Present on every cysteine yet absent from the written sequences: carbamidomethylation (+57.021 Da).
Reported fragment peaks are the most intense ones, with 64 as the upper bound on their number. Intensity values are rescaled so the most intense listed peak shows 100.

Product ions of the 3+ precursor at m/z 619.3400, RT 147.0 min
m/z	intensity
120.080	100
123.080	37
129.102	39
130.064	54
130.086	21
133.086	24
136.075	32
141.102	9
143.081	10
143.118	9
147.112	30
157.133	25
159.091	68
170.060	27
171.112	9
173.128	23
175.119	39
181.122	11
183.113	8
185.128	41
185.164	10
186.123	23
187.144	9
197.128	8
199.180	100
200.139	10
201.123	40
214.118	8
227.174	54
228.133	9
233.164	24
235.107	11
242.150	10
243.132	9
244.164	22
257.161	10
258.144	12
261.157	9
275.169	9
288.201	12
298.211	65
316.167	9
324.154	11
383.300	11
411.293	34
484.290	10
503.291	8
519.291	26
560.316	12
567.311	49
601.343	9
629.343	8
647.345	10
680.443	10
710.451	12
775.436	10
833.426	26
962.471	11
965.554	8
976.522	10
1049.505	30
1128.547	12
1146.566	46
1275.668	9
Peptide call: LIALIWPSEWQMIQK (confidence 0.99)
PTMs: none
Elemental formula: C89H138N20O21S
Precursor error: -4.5 ppm
Matched intensity: 43%
Cleavages seen: 11 of 14
From protein: Ubiquitin carboxyl-terminal hydrolase 48 (USP48, Q86UV5)
Residues: 795-809
Taxon: Homo sapiens
Precursor neutral mass: 1854.998 Da
Residues whose order the peaks leave open: I5-W6, M12-I13
Assigned peaks: 199.18 -> a2; 159.09 -> Imm-W; 298.21 -> b3; 227.17 -> b2; 1146.57 -> y9; 129.10 -> y1-H2O; 411.29 -> b4; 147.11 -> y1; 1049.51 -> y8; 519.29 -> y4; 833.43 -> y6; 130.09 -> y1-NH3; 1128.55 -> y9-H2O; 258.14 -> y2-NH3; 710.45 -> b6; 962.47 -> y7; 383.30 -> a4; 484.29 -> int(ALIW); 257.16 -> y2-H2O; 647.35 -> y5; 275.17 -> y2

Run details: The material is from Homo sapiens. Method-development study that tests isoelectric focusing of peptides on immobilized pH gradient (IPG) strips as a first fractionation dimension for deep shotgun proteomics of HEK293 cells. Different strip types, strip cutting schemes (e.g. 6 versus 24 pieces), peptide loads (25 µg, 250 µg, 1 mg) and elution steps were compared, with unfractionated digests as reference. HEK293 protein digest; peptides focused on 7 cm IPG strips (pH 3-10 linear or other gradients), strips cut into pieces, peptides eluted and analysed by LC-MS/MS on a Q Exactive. Recorded for this sample: run type: fraction series; strain: HEK293; material: cells; dose: 1 mg peptide; fraction: 03. Protein digestion was performed with trypsin. Note that fragmentation was by HCD.